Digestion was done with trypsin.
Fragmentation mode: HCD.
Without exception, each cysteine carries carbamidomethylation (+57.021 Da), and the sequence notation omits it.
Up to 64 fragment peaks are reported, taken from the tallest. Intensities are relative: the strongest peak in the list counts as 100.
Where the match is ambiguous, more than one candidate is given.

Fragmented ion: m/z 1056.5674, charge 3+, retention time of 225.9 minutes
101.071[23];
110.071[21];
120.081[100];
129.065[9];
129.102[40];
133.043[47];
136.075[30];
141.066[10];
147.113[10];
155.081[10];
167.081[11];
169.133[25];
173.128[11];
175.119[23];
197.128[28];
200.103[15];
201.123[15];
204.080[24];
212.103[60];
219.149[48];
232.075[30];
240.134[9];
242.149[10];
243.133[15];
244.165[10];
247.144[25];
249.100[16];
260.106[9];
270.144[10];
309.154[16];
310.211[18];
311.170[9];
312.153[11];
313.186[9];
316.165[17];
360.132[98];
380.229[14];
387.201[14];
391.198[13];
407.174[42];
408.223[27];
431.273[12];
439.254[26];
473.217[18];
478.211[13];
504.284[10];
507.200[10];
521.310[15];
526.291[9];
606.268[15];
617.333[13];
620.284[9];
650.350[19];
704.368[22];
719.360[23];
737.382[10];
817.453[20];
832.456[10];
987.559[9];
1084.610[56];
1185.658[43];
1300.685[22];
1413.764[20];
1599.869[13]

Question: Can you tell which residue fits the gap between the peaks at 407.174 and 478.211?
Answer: The step is 71.037; alanine (A) has residue mass 71.037 and matches it.

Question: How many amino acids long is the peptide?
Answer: Number of residues: 29.

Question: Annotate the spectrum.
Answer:
mz,ion
101.07,immonium Q
120.08,immonium F
133.04,immonium C(cam)
175.12,y1
219.15,a2
247.14,b2
309.15,int. PNP
310.21,int. PVL
311.17,int. NPV
313.19,int. AQL
360.13,int. CAQ
407.17,b3
408.22,int. PNPV
431.27,y3
439.25,int. PVLE
473.22,int. CAQL
478.21,b4
521.31,int. PNPVL
526.29,int. PVLES
606.27,b5
617.33,y5
650.35,int. PNPVLE
704.37,y6
719.36,b6
817.45,y7
987.56,y9
1084.61,y10
1185.66,y11
1300.69,y12
1413.76,y13
1599.87,y15

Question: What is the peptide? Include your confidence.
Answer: FVCAQLPNPVLESISVIDTPGILSGEKQR (99%)

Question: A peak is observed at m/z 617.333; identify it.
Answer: m/z 617.333: y5, the last 5 residues (GEKQR), charge 1+.